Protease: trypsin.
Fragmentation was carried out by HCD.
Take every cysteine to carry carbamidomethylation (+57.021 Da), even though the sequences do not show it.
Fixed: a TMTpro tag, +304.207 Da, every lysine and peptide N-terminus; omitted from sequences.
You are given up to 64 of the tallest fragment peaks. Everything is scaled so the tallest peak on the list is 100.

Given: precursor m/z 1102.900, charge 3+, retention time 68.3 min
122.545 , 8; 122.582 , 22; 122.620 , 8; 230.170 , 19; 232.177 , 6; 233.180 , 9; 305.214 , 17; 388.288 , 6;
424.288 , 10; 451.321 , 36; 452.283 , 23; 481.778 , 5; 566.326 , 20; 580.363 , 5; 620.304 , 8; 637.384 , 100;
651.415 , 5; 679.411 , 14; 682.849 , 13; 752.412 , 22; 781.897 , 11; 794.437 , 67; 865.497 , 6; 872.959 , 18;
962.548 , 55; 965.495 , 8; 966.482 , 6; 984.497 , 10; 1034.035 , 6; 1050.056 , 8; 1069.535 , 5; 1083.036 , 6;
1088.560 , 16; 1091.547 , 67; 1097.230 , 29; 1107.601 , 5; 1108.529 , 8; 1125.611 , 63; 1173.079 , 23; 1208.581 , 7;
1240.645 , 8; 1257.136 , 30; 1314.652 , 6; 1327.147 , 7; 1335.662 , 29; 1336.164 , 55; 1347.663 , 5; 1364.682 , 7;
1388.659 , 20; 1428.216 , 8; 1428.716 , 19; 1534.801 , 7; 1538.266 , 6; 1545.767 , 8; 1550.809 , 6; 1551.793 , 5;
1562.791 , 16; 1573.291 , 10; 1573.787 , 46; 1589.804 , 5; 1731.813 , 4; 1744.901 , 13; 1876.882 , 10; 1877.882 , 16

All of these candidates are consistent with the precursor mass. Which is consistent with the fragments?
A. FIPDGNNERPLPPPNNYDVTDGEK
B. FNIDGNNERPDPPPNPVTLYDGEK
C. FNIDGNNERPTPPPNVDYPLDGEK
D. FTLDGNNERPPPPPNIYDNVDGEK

Option C, FNIDGNNERPTPPPNVDYPLDGEK.

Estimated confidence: 0.99
Identified fragments:
451.321  y1
580.363  y2
637.384  y3
752.412  y4
865.497  y5
962.548  y6
481.778  y6^2
1125.611  y7
1240.645  y8
1550.809  y11
1744.901  y13
872.959  y13^2
1050.056  y16^2
1257.136  y20^2
1314.652  y21^2
1428.216  y23^2
452.283  b1
566.326  b2
679.411  b3
794.437  b4
965.495  b6
1208.581  b8
1364.682  b9
682.849  b9^2
1562.791  b11
781.897  b11^2
984.497  b15^2
1034.035  b16^2
1091.547  b17^2
1173.079  b18^2
1335.662  b21^2
1107.601  y7-H2O
1347.663  b9-NH3
1545.767  b11-NH3
1083.036  b17-NH3^2
1327.147  b21-NH3^2
424.288  a1
651.415  a3
1534.801  a11
1097.230  parent-NH3^3
620.304  int PPPNVD
305.214  tag ion
1336.164  b21^2 iso1
1428.716  y23^2 iso1